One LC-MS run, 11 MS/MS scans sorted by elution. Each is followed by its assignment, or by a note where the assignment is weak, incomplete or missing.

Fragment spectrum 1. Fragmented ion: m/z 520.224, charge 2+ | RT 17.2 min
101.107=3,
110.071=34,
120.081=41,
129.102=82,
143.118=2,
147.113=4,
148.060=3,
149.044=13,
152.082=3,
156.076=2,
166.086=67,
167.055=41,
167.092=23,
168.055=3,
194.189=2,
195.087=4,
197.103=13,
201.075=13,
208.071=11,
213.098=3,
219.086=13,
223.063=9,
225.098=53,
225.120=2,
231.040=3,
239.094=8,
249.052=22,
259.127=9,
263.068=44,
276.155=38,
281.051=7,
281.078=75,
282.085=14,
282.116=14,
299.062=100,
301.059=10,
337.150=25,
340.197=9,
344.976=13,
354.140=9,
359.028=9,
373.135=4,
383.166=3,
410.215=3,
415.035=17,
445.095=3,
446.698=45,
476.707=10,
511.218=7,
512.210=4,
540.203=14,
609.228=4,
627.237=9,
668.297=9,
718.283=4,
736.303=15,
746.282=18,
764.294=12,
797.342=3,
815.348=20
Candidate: SHEE(+57.02)SHKE
Posterior probability: 75%
Other candidates: none
Fragment assignments:
101.107=3 imm(K),
110.071=34 imm(H),
120.081=41 ?,
129.102=82 ?,
143.118=2 ?,
147.113=4 ?,
148.060=3 y1,
149.044=13 ?,
152.082=3 ?,
156.076=2 ?,
166.086=67 ?,
167.055=41 ?,
167.092=23 ?,
168.055=3 ?,
194.189=2 ?,
195.087=4 ?,
197.103=13 a2,
201.075=13 ?,
208.071=11 ?,
213.098=3 ?,
219.086=13 ?,
223.063=9 ?,
225.098=53 b2,
225.120=2 ?,
231.040=3 ?,
239.094=8 ?,
249.052=22 ?,
259.127=9 y2-NH3,
263.068=44 ?,
276.155=38 y2,
281.051=7 ?,
281.078=75 ?,
282.085=14 ?,
282.116=14 ?,
299.062=100 ?,
301.059=10 ?,
337.150=25 ?,
340.197=9 ?,
344.976=13 ?,
354.140=9 b3,
359.028=9 ?,
373.135=4 ?,
383.166=3 ?,
410.215=3 ?,
415.035=17 ?,
445.095=3 ?,
446.698=45 b7++,
476.707=10 y7++,
511.218=7 parent-H2O++,
512.210=4 a4,
540.203=14 b4,
609.228=4 b5-H2O,
627.237=9 b5,
668.297=9 y5-H2O,
718.283=4 ?,
736.303=15 a6,
746.282=18 b6-H2O,
764.294=12 b6,
797.342=3 y6-H2O,
815.348=20 y6

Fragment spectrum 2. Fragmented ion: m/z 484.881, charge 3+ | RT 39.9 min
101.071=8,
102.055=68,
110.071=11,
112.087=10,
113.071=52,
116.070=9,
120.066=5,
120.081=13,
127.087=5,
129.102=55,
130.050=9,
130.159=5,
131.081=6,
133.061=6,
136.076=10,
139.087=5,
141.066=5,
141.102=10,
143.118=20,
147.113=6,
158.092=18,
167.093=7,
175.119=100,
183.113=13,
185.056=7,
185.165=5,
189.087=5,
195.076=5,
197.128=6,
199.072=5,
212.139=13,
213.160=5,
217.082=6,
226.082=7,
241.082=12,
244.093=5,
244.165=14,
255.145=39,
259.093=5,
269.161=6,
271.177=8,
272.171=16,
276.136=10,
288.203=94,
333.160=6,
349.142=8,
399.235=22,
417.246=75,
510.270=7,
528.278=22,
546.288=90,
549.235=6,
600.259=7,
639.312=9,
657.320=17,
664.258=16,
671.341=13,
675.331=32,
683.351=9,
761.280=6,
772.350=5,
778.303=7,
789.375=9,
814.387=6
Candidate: (+57.02)-M(+15.99)KDTDNEEEIR
Posterior probability: 70%
Other candidates: none
Fragment assignments:
101.071=8 ?,
102.055=68 imm(E),
110.071=11 ?,
112.087=10 imm(R-NH3),
113.071=52 ?,
116.070=9 ?,
120.066=5 ?,
120.081=13 ?,
127.087=5 ?,
129.102=55 ?,
130.050=9 ?,
130.159=5 ?,
131.081=6 ?,
133.061=6 ?,
136.076=10 ?,
139.087=5 ?,
141.066=5 ?,
141.102=10 ?,
143.118=20 ?,
147.113=6 ?,
158.092=18 y1-NH3,
167.093=7 ?,
175.119=100 y1,
183.113=13 ?,
185.056=7 ?,
185.165=5 ?,
189.087=5 int. DT-CO,
195.076=5 ?,
197.128=6 ?,
199.072=5 int. DT-H2O,
212.139=13 ?,
213.160=5 ?,
217.082=6 int. DT,
226.082=7 int. NE-H2O,
241.082=12 int. EE-H2O,
244.093=5 int. NE,
244.165=14 ?,
255.145=39 ?,
259.093=5 int. EE,
269.161=6 b2-CH4SO,
271.177=8 y2-NH3,
272.171=16 ?,
276.136=10 ?,
288.203=94 y2,
333.160=6 b2,
349.142=8 ?,
399.235=22 y3-H2O,
417.246=75 y3,
510.270=7 ?,
528.278=22 y4-H2O,
546.288=90 y4,
549.235=6 b4,
600.259=7 b5-CH4SO,
639.312=9 ?,
657.320=17 y5-H2O,
664.258=16 b5,
671.341=13 ?,
675.331=32 y5,
683.351=9 ?,
761.280=6 b6-NH3,
772.350=5 y6-NH3,
778.303=7 b6,
789.375=9 y6,
814.387=6 ?

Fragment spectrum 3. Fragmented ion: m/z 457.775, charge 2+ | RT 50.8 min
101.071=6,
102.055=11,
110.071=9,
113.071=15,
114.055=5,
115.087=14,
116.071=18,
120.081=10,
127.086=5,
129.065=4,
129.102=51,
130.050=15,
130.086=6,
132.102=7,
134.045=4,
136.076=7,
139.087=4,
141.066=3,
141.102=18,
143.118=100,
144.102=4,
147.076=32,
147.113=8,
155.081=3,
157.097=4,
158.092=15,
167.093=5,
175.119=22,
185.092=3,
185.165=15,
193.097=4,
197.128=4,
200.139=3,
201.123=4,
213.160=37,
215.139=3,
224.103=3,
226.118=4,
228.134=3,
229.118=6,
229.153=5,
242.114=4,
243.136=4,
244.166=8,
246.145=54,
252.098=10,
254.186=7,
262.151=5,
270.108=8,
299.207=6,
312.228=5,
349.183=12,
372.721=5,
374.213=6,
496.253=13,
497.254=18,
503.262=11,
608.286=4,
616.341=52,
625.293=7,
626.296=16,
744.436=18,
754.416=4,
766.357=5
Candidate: (+57.02)-IKLEAQR
Posterior probability: 85%
Other candidates: none
Fragment assignments:
101.071=6 imm(Q),
102.055=11 imm(E),
110.071=9 ?,
113.071=15 ?,
114.055=5 ?,
115.087=14 ?,
116.071=18 ?,
120.081=10 ?,
127.086=5 ?,
129.065=4 ?,
129.102=51 ?,
130.050=15 ?,
130.086=6 ?,
132.102=7 ?,
134.045=4 ?,
136.076=7 ?,
139.087=4 ?,
141.066=3 ?,
141.102=18 ?,
143.118=100 a1,
144.102=4 ?,
147.076=32 ?,
147.113=8 ?,
155.081=3 ?,
157.097=4 ?,
158.092=15 y1-NH3,
167.093=5 ?,
175.119=22 y1,
185.092=3 ?,
185.165=15 ?,
193.097=4 ?,
197.128=4 ?,
200.139=3 ?,
201.123=4 ?,
213.160=37 ?,
215.139=3 ?,
224.103=3 ?,
226.118=4 ?,
228.134=3 ?,
229.118=6 ?,
229.153=5 ?,
242.114=4 ?,
243.136=4 ?,
244.166=8 ?,
246.145=54 ?,
252.098=10 ?,
254.186=7 ?,
262.151=5 ?,
270.108=8 ?,
299.207=6 b2,
312.228=5 ?,
349.183=12 ?,
372.721=5 y6++,
374.213=6 y3,
496.253=13 ?,
497.254=18 ?,
503.262=11 y4,
608.286=4 ?,
616.341=52 y5,
625.293=7 ?,
626.296=16 ?,
744.436=18 y6,
754.416=4 ?,
766.357=5 ?

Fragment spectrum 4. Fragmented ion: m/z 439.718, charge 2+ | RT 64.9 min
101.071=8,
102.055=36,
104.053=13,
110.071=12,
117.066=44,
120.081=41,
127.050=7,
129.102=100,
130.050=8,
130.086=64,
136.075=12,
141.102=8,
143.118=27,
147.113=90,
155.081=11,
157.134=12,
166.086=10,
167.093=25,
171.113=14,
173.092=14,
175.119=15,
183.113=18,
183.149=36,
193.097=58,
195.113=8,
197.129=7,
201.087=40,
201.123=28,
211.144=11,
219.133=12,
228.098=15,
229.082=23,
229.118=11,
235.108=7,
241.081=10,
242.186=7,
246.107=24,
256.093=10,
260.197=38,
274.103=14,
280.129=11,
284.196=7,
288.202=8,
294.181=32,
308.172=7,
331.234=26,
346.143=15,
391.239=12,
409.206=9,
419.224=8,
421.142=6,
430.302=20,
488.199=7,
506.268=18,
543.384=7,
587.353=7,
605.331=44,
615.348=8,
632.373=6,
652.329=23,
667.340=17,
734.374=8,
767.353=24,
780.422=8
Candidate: (+57.02)-SEVDMLK
Posterior probability: 85%
Other candidates: none
Fragment assignments:
101.071=8 ?,
102.055=36 imm(E),
104.053=13 imm(M),
110.071=12 ?,
117.066=44 a1,
120.081=41 ?,
127.050=7 ?,
129.102=100 y1-H2O,
130.050=8 ?,
130.086=64 y1-NH3,
136.075=12 ?,
141.102=8 ?,
143.118=27 ?,
147.113=90 y1,
155.081=11 ?,
157.134=12 ?,
166.086=10 ?,
167.093=25 ?,
171.113=14 ?,
173.092=14 ?,
175.119=15 ?,
183.113=18 ?,
183.149=36 ?,
193.097=58 ?,
195.113=8 ?,
197.129=7 ?,
201.087=40 ?,
201.123=28 ?,
211.144=11 ?,
219.133=12 ?,
228.098=15 ?,
229.082=23 ?,
229.118=11 ?,
235.108=7 ?,
241.081=10 ?,
242.186=7 y2-H2O,
246.107=24 a2,
256.093=10 b2-H2O,
260.197=38 y2,
274.103=14 b2,
280.129=11 ?,
284.196=7 ?,
288.202=8 ?,
294.181=32 ?,
308.172=7 ?,
331.234=26 ?,
346.143=15 int. VDM,
391.239=12 y3,
409.206=9 ?,
419.224=8 ?,
421.142=6 ?,
430.302=20 ?,
488.199=7 b4,
506.268=18 y4,
543.384=7 ?,
587.353=7 ?,
605.331=44 y5,
615.348=8 ?,
632.373=6 ?,
652.329=23 ?,
667.340=17 ?,
734.374=8 y6,
767.353=24 ?,
780.422=8 ?

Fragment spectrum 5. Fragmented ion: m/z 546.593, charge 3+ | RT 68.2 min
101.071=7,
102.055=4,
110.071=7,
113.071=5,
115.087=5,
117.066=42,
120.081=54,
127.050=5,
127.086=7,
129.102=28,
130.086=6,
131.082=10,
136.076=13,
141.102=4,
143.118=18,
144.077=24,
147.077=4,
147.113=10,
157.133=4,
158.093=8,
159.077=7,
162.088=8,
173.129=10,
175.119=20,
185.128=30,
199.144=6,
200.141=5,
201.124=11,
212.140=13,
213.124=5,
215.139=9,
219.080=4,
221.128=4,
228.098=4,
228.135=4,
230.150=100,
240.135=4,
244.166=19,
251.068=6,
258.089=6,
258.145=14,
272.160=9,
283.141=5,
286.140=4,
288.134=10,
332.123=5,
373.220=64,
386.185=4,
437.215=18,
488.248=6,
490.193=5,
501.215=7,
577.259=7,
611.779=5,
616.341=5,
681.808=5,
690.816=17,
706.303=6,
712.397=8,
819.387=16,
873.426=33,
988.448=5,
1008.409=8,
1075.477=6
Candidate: (+57.02)-SIGTFSDPC(+57.02)KDPTR
Posterior probability: 60%
Other candidates: none
Fragment assignments:
101.071=7 ?,
102.055=4 ?,
110.071=7 ?,
113.071=5 ?,
115.087=5 ?,
117.066=42 a1,
120.081=54 imm(F),
127.050=5 ?,
127.086=7 ?,
129.102=28 ?,
130.086=6 ?,
131.082=10 int. GT-CO,
136.076=13 ?,
141.102=4 ?,
143.118=18 ?,
144.077=24 ?,
147.077=4 ?,
147.113=10 ?,
157.133=4 ?,
158.093=8 y1-NH3,
159.077=7 int. GT,
162.088=8 ?,
173.129=10 ?,
175.119=20 y1,
185.128=30 ?,
199.144=6 ?,
200.141=5 ?,
201.124=11 ?,
212.140=13 ?,
213.124=5 ?,
215.139=9 ?,
219.080=4 ?,
221.128=4 ?,
228.098=4 ?,
228.135=4 ?,
230.150=100 a2,
240.135=4 b2-H2O,
244.166=19 ?,
251.068=6 ?,
258.089=6 int. PC(+57.02),
258.145=14 b2,
272.160=9 int. IGT,
283.141=5 ?,
286.140=4 ?,
288.134=10 ?,
332.123=5 ?,
373.220=64 y3,
386.185=4 int. PC(+57.02)K,
437.215=18 y7++,
488.248=6 y4,
490.193=5 ?,
501.215=7 int. DPC(+57.02)K,
577.259=7 ?,
611.779=5 y10++,
616.341=5 y5,
681.808=5 b12++,
690.816=17 y12++,
706.303=6 ?,
712.397=8 ?,
819.387=16 parent++,
873.426=33 y7,
988.448=5 y8,
1008.409=8 ?,
1075.477=6 y9

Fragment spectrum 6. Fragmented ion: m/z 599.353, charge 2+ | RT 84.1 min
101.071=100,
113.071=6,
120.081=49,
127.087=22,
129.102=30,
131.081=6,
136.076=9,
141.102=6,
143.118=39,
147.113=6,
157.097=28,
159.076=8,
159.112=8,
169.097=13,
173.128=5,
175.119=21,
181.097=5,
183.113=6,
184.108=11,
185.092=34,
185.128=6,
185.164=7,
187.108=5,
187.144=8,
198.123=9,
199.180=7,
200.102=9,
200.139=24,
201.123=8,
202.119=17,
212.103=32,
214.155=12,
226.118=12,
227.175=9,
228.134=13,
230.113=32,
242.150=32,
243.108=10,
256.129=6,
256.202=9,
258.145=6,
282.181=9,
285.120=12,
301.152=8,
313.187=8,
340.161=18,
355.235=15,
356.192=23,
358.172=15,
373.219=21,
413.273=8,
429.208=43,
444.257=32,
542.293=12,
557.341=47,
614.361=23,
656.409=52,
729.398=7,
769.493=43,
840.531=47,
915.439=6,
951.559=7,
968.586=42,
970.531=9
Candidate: (+57.02)-ATQALVLAPTR
Posterior probability: 70%
Other candidates: none
Fragment assignments:
101.071=100 a1,
113.071=6 ?,
120.081=49 ?,
127.087=22 ?,
129.102=30 ?,
131.081=6 ?,
136.076=9 ?,
141.102=6 int. AP-CO,
143.118=39 ?,
147.113=6 ?,
157.097=28 ?,
159.076=8 ?,
159.112=8 ?,
169.097=13 int. AP,
173.128=5 ?,
175.119=21 y1,
181.097=5 ?,
183.113=6 ?,
184.108=11 ?,
185.092=34 ?,
185.128=6 int. AL,
185.164=7 ?,
187.108=5 ?,
187.144=8 ?,
198.123=9 ?,
199.180=7 ?,
200.102=9 int. QA,
200.139=24 ?,
201.123=8 ?,
202.119=17 a2,
212.103=32 b2-H2O,
214.155=12 ?,
226.118=12 ?,
227.175=9 ?,
228.134=13 ?,
230.113=32 b2,
242.150=32 ?,
243.108=10 ?,
256.129=6 ?,
256.202=9 ?,
258.145=6 ?,
282.181=9 int. LAP,
285.120=12 ?,
301.152=8 int. TQA,
313.187=8 int. QAL,
340.161=18 b3-H2O,
355.235=15 ?,
356.192=23 y3-NH3,
358.172=15 b3,
373.219=21 y3,
413.273=8 ?,
429.208=43 b4,
444.257=32 y4,
542.293=12 b5,
557.341=47 y5,
614.361=23 ?,
656.409=52 y6,
729.398=7 ?,
769.493=43 y7,
840.531=47 y8,
915.439=6 ?,
951.559=7 y9-NH3,
968.586=42 y9,
970.531=9 ?

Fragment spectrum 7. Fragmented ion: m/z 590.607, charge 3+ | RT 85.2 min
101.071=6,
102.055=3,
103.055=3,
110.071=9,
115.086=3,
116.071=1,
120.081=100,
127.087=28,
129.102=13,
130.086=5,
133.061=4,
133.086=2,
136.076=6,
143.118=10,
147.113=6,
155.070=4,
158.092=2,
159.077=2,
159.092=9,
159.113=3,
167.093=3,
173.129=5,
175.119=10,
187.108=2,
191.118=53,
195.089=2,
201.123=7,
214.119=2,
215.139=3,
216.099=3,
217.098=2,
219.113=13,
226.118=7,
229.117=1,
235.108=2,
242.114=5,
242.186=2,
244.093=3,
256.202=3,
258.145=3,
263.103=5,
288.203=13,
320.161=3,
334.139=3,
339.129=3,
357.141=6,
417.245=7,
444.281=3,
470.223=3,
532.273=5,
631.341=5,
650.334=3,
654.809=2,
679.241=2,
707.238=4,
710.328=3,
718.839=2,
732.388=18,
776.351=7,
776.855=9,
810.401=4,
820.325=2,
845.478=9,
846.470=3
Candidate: AFDQD(-18.01)GDGHITVDELR
Posterior probability: 45%
Other candidates: AFDQDGD(-18.01)GHITVDELR, probability 45%
Same sequence; the site is what is uncertain.
Fragment assignments, taking the likeliest candidate:
101.071=6 imm(Q),
102.055=3 imm(E),
103.055=3 ?,
110.071=9 imm(H),
115.086=3 ?,
116.071=1 ?,
120.081=100 imm(F),
127.087=28 ?,
129.102=13 ?,
130.086=5 ?,
133.061=4 ?,
133.086=2 ?,
136.076=6 ?,
143.118=10 ?,
147.113=6 ?,
155.070=4 ?,
158.092=2 y1-NH3,
159.077=2 ?,
159.092=9 ?,
159.113=3 ?,
167.093=3 int. GH-CO,
173.129=5 int. TV-CO,
175.119=10 y1,
187.108=2 ?,
191.118=53 a2,
195.089=2 int. GH,
201.123=7 int. TV,
214.119=2 ?,
215.139=3 int. IT,
216.099=3 int. DQ-CO,
217.098=2 ?,
219.113=13 b2,
226.118=7 ?,
229.117=1 ?,
235.108=2 int. FD-CO,
242.114=5 ?,
242.186=2 ?,
244.093=3 int. DQ,
256.202=3 ?,
258.145=3 ?,
263.103=5 int. FD,
288.203=13 y2,
320.161=3 ?,
334.139=3 b3,
339.129=3 ?,
357.141=6 ?,
417.245=7 y3,
444.281=3 ?,
470.223=3 ?,
532.273=5 y4,
631.341=5 y5,
650.334=3 ?,
654.809=2 y12++,
679.241=2 ?,
707.238=4 ?,
710.328=3 y13-NH3++,
718.839=2 y13++,
732.388=18 y6,
776.351=7 y14++,
776.855=9 y14++ 13C,
810.401=4 ?,
820.325=2 ?,
845.478=9 y7,
846.470=3 ?

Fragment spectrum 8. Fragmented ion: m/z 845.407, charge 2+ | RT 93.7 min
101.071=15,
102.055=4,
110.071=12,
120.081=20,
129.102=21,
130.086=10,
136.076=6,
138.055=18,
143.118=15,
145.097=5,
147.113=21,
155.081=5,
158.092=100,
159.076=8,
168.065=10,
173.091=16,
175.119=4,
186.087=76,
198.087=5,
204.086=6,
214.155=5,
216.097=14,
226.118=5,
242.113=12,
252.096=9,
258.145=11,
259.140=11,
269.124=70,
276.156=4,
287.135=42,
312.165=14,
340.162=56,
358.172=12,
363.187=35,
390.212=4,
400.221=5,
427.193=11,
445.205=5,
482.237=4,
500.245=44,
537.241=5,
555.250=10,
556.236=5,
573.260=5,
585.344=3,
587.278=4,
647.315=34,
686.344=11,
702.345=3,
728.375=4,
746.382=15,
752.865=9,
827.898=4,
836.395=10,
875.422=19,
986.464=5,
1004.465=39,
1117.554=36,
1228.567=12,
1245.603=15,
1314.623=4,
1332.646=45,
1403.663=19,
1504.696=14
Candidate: (+57.02)-GATASQLEEVFHSEK
Posterior probability: 70%
Other candidates: none
Fragment assignments:
101.071=15 imm(Q),
102.055=4 imm(E),
110.071=12 imm(H),
120.081=20 imm(F),
129.102=21 y1-H2O,
130.086=10 y1-NH3,
136.076=6 ?,
138.055=18 ?,
143.118=15 ?,
145.097=5 int. AT-CO,
147.113=21 y1,
155.081=5 int. AT-H2O,
158.092=100 a2,
159.076=8 int. AS,
168.065=10 ?,
173.091=16 int. AT,
175.119=4 ?,
186.087=76 b2,
198.087=5 int. SQ-H2O,
204.086=6 ?,
214.155=5 ?,
216.097=14 int. SQ,
226.118=5 ?,
242.113=12 ?,
252.096=9 ?,
258.145=11 y2-H2O,
259.140=11 a3,
269.124=70 b3-H2O,
276.156=4 y2,
287.135=42 b3,
312.165=14 ?,
340.162=56 b4-H2O,
358.172=12 b4,
363.187=35 y3,
390.212=4 ?,
400.221=5 int. ASQL,
427.193=11 b5-H2O,
445.205=5 b5,
482.237=4 y4-H2O,
500.245=44 y4,
537.241=5 ?,
555.250=10 b6-H2O,
556.236=5 b6-NH3,
573.260=5 b6,
585.344=3 ?,
587.278=4 ?,
647.315=34 y5,
686.344=11 b7,
702.345=3 y12++,
728.375=4 y6-H2O,
746.382=15 y6,
752.865=9 y13++,
827.898=4 ?,
836.395=10 parent-H2O++,
875.422=19 y7,
986.464=5 y8-H2O,
1004.465=39 y8,
1117.554=36 y9,
1228.567=12 y10-NH3,
1245.603=15 y10,
1314.623=4 y11-H2O,
1332.646=45 y11,
1403.663=19 y12,
1504.696=14 ?

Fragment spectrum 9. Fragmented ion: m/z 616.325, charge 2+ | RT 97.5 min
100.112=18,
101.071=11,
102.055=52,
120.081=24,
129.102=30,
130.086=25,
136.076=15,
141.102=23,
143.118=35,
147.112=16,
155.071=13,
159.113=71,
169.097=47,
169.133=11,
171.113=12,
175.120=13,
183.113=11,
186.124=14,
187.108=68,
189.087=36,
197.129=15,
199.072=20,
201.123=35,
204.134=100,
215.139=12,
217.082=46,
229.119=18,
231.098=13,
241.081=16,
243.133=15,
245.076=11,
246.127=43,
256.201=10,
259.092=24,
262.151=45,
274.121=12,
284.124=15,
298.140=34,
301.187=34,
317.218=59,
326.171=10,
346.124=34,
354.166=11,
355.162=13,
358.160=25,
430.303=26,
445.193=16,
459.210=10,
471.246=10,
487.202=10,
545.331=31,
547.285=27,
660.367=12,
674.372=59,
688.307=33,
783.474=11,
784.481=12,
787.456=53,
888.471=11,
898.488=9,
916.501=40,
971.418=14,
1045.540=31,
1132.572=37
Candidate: none found

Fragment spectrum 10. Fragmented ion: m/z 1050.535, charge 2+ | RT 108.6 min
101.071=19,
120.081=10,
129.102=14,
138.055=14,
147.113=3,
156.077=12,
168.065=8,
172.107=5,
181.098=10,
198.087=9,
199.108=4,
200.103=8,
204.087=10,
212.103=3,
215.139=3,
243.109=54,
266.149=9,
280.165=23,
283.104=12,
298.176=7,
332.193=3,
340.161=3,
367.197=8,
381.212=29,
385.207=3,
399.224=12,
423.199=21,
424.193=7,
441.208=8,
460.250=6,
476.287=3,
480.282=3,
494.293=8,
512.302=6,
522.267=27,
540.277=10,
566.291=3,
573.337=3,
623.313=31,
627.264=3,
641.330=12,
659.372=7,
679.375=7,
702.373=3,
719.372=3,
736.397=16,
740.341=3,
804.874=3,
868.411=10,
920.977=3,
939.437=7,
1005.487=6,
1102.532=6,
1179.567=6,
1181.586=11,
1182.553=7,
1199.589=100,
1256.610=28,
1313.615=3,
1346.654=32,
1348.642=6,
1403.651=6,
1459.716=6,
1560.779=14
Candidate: (+57.02)-ANPTVTLFPPSSEELQANK
Posterior probability: 75%
Other candidates: none
Fragment assignments:
101.071=19 a1,
120.081=10 imm(F),
129.102=14 y1-H2O,
138.055=14 ?,
147.113=3 y1,
156.077=12 ?,
168.065=8 ?,
172.107=5 int. QA-CO,
181.098=10 int. PT-H2O,
198.087=9 ?,
199.108=4 int. PT,
200.103=8 int. QA,
204.087=10 ?,
212.103=3 int. NP,
215.139=3 int. TL,
243.109=54 b2,
266.149=9 ?,
280.165=23 int. PTV-H2O,
283.104=12 ?,
298.176=7 int. PTV,
332.193=3 y3,
340.161=3 b3,
367.197=8 ?,
381.212=29 ?,
385.207=3 ?,
399.224=12 int. PTVT,
423.199=21 b4-H2O,
424.193=7 ?,
441.208=8 b4,
460.250=6 y4,
476.287=3 ?,
480.282=3 ?,
494.293=8 ?,
512.302=6 ?,
522.267=27 b5-H2O,
540.277=10 b5,
566.291=3 ?,
573.337=3 y5,
623.313=31 b6-H2O,
627.264=3 int. PPSSEE,
641.330=12 b6,
659.372=7 int. PTVTLF,
679.375=7 ?,
702.373=3 y6,
719.372=3 ?,
736.397=16 b7-H2O,
740.341=3 ?,
804.874=3 ?,
868.411=10 ?,
920.977=3 y17-NH3++,
939.437=7 ?,
1005.487=6 y9,
1102.532=6 y10,
1179.567=6 ?,
1181.586=11 y11-H2O,
1182.553=7 y11-NH3,
1199.589=100 y11,
1256.610=28 ?,
1313.615=3 ?,
1346.654=32 y12,
1348.642=6 ?,
1403.651=6 ?,
1459.716=6 ?,
1560.779=14 y14

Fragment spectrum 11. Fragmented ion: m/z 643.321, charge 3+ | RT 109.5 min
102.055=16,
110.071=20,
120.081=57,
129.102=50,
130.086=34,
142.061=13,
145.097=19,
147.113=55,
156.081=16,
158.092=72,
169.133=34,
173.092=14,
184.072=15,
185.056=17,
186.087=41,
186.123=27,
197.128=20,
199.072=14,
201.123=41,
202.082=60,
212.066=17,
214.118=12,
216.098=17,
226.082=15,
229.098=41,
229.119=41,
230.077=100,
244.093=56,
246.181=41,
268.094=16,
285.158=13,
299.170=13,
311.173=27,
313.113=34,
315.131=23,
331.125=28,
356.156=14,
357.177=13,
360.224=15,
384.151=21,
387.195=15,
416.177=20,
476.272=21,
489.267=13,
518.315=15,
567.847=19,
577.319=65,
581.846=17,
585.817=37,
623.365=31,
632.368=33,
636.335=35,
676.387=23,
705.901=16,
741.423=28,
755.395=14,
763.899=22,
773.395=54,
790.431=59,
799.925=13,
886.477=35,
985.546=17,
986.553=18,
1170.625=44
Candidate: (+57.02)-GDTANEIGQVLHFENVK
Posterior probability: 75%
Other candidates: none
Fragment assignments:
102.055=16 imm(E),
110.071=20 imm(H),
120.081=57 imm(F),
129.102=50 y1-H2O,
130.086=34 y1-NH3,
142.061=13 ?,
145.097=19 int. TA-CO,
147.113=55 y1,
156.081=16 ?,
158.092=72 int. AN-CO,
169.133=34 ?,
173.092=14 int. TA,
184.072=15 ?,
185.056=17 ?,
186.087=41 int. AN,
186.123=27 int. NV-CO,
197.128=20 ?,
199.072=14 ?,
201.123=41 ?,
202.082=60 a2,
212.066=17 b2-H2O,
214.118=12 int. NV,
216.098=17 int. NE-CO,
226.082=15 int. NE-H2O,
229.098=41 ?,
229.119=41 ?,
230.077=100 b2,
244.093=56 int. NE,
246.181=41 y2,
268.094=16 ?,
285.158=13 int. GQV,
299.170=13 int. IGQ,
311.173=27 ?,
313.113=34 b3-H2O,
315.131=23 int. ANE,
331.125=28 b3,
356.156=14 ?,
357.177=13 int. NEI,
360.224=15 y3,
384.151=21 b4-H2O,
387.195=15 ?,
416.177=20 int. TANE,
476.272=21 ?,
489.267=13 y4,
518.315=15 ?,
567.847=19 ?,
577.319=65 ?,
581.846=17 ?,
585.817=37 y10++,
623.365=31 ?,
632.368=33 ?,
636.335=35 y5,
676.387=23 ?,
705.901=16 ?,
741.423=28 ?,
755.395=14 ?,
763.899=22 y13++,
773.395=54 y6,
790.431=59 ?,
799.925=13 ?,
886.477=35 y7,
985.546=17 y8,
986.553=18 y8 13C,
1170.625=44 y10

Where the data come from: Sample source (organism): Homo sapiens. Sample details: material: skin stratum corneum (tape strip); clinical group: actinic keratosis lesion. The peptides result from digestion with trypsin. Acquisition details: instrument Q Exactive, fragmentation HCD.